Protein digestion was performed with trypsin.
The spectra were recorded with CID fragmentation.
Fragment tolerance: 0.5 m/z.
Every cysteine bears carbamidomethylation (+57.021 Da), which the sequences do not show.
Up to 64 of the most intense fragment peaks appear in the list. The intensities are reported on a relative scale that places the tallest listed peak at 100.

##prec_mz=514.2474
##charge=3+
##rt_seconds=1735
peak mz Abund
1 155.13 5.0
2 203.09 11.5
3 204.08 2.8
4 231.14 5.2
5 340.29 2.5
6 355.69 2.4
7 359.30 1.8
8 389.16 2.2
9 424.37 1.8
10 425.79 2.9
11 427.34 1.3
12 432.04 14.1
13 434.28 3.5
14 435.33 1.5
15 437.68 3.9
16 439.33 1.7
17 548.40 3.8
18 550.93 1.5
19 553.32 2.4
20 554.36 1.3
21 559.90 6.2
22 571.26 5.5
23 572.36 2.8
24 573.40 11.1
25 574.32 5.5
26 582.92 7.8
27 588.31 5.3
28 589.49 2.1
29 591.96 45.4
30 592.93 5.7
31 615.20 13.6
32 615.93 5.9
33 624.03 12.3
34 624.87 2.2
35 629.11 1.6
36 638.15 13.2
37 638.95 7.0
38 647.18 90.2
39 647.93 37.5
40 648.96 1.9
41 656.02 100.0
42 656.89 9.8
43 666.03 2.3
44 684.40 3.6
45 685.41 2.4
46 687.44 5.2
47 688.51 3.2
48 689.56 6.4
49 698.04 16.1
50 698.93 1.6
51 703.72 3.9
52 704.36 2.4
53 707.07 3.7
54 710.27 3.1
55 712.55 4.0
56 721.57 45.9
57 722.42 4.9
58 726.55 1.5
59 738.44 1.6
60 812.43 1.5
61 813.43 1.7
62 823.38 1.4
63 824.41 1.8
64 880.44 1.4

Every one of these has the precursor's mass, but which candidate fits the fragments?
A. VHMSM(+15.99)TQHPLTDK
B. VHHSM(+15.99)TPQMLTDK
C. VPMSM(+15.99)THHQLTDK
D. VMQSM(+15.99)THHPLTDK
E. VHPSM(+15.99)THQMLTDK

D

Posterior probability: 99%
Explained peaks: 656.02 is y11^2, 721.57 is y12^2, 591.96 is y10^2, 698.04 is b12^2, 203.09 is a2, 573.40 is y5, 574.32 is y5 13C, 231.14 is b2, 548.40 is y9^2, 710.27 is y6, 355.69 is y6^2